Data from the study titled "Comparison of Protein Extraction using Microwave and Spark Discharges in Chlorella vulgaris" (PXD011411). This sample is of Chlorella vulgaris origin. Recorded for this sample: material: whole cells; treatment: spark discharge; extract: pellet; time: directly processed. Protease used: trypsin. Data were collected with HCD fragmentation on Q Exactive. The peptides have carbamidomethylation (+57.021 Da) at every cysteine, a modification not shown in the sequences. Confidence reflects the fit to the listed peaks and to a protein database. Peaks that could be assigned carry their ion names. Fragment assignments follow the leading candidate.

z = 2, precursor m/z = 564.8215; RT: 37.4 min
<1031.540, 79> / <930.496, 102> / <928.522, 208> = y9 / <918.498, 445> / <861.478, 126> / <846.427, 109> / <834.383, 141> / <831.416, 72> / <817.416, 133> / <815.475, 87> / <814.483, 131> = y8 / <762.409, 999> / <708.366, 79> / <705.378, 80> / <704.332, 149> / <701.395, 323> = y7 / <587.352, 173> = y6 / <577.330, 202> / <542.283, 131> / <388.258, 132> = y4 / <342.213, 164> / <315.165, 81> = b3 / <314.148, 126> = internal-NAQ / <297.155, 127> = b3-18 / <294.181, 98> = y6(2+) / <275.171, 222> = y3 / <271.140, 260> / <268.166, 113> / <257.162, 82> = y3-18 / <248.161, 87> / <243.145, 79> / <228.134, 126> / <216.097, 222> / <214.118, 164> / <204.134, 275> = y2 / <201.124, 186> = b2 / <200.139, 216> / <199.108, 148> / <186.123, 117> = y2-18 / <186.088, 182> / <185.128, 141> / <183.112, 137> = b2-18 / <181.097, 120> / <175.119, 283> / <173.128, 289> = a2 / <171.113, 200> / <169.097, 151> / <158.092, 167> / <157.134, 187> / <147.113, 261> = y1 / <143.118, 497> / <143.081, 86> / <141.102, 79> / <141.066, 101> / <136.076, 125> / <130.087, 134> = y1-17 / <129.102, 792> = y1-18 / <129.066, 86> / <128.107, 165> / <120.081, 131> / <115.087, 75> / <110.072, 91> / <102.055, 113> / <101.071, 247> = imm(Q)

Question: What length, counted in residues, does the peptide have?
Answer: 11 residues.

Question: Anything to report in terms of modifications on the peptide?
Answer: Negative.

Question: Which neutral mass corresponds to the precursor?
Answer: The expression (m/z − 1.00728) × 2 evaluates to 1127.628 Da.

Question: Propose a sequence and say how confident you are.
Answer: VTNLNAQIAGK
Match probability: 99%

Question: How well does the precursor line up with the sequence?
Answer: The m/z should be 564.8222 in theory, so the error is -1.3 ppm.

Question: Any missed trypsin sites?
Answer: No.

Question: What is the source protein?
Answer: superoxide dismutase (D9Q98_001552, A0A9D4TV03), residues 37 to 47.

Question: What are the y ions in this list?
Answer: y1, y2, y3, y4, y6, y7, y8 and y9.